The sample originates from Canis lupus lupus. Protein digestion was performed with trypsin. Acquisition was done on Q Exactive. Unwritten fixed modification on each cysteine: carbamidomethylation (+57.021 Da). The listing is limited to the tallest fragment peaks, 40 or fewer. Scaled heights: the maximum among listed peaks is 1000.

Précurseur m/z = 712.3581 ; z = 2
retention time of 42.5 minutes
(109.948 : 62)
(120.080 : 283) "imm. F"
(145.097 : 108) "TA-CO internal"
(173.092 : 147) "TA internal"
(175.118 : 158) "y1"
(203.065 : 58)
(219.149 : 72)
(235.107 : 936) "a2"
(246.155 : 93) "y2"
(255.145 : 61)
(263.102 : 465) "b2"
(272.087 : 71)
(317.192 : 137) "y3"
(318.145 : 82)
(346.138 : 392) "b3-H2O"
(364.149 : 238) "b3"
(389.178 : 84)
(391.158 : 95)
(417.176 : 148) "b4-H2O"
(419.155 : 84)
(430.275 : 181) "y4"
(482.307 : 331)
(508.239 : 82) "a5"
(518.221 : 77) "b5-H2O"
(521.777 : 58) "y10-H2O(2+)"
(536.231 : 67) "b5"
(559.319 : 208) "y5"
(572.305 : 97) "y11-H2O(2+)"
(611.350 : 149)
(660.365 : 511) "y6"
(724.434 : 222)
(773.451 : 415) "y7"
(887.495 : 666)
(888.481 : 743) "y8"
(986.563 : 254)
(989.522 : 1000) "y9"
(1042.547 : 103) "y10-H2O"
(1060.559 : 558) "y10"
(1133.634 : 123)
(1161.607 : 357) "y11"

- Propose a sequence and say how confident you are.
  1) DFTATDLTELAAR (0.99)